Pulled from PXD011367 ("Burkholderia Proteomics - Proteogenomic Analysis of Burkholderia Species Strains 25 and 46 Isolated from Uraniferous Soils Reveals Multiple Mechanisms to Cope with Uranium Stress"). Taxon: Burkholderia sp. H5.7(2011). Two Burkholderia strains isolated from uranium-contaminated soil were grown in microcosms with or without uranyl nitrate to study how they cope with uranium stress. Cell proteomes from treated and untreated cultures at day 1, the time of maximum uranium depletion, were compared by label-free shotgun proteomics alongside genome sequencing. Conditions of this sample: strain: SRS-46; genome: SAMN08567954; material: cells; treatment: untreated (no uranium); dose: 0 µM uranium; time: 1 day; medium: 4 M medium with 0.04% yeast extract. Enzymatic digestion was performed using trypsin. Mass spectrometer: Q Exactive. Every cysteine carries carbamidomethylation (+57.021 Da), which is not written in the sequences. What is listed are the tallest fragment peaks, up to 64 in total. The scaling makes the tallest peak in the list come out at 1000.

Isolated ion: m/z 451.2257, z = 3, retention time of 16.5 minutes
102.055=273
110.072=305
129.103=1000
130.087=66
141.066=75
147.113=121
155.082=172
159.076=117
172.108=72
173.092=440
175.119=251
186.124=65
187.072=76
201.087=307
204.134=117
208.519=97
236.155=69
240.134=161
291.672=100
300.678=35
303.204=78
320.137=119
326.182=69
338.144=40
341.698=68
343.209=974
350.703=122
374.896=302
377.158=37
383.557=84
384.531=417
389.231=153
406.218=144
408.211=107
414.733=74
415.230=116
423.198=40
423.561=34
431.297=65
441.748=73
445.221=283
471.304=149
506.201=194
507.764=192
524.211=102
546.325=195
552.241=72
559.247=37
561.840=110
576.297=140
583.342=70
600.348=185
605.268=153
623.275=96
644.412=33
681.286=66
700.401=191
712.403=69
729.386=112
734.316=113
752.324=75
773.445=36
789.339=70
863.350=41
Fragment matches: 175.119 (y1 +R), 343.209 (y3 +PA), 172.108 (y3++), 471.304 (y4 +K), 236.155 (y4++), 600.348 (y5 +E), 300.678 (y5++), 729.386 (y6 +E), 414.733 (y7++ +V), 507.764 (y9++ +GE), 576.297 (y10++ +H), 384.531 (y10+++), 408.211 (y11+++ +A), 201.087 (b2 +EA), 338.144 (b3 +H), 524.211 (b5 +GE), 623.275 (b6 +V), 752.324 (b7 +E), 326.182 (y3-NH3), 291.672 (y5-H2O++), 406.218 (y7-NH3++), 320.137 (b3-H2O), 377.158 (b4-H2O), 506.201 (b5-H2O), 605.268 (b6-H2O), 734.316 (b7-H2O), 863.350 (b8-H2O), 102.055 (a1), 173.092 (a2), 445.221 (parent-H2O+++), 159.076 (int GE-CO), 187.072 (int GE), 423.198 (int HGEV), 110.072 (H immonium)
Hits:
1. EAHGEVEEKPAR, 0.99
Mods: none
Calculated monoisotopic mass: 1350.6528 Da
Mass error: +1.8 ppm
Measured neutral mass: 1350.655 Da